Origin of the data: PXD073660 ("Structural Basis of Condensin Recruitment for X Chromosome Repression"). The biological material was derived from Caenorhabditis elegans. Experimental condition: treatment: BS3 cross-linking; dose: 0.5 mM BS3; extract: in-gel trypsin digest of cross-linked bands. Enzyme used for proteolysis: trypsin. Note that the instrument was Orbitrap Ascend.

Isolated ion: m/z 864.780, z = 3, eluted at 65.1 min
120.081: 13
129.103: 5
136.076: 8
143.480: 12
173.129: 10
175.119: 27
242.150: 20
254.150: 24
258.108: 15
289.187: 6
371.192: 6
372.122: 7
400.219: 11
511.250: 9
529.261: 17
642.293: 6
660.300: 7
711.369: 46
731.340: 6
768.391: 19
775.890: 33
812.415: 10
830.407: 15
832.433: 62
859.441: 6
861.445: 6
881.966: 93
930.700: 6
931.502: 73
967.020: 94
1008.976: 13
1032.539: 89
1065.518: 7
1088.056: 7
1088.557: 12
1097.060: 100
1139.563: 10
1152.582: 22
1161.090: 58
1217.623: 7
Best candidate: ASIQEMAVVLEGAQC[+71.0371]IIGYRVDR 0.65
Measured neutral mass: 2591.318 Da
Ions assigned:
120.081: 13 <?>
129.103: 5 <?>
136.076: 8 <Imm-Y>
143.480: 12 <?>
173.129: 10 <?>
175.119: 27 <y1>
242.150: 20 <internal-IQ>
254.150: 24 <b3-H2O>
258.108: 15 <internal-QE>
289.187: 6 <?>
371.192: 6 <internal-IQE>
372.122: 7 <?>
400.219: 11 <b4>
511.250: 9 <b5-H2O>
529.261: 17 <b5>
642.293: 6 <b6-H2O>
660.300: 7 <b6>
711.369: 46 <y12++>
731.340: 6 <b7>
768.391: 19 <?>
775.890: 33 <y13++>
812.415: 10 <?>
830.407: 15 <b8>
832.433: 62 <y14++>
859.441: 6 <?>
861.445: 6 <?>
881.966: 93 <y15++>
930.700: 6 <?>
931.502: 73 <y16++>
967.020: 94 <y17++>
1008.976: 13 <?>
1032.539: 89 <y18++>
1065.518: 7 <?>
1088.056: 7 <y19-H2O++>
1088.557: 12 <y19-NH3++>
1097.060: 100 <y19++>
1139.563: 10 <?>
1152.582: 22 <y20-NH3++>
1161.090: 58 <y20++>
1217.623: 7 <y21++>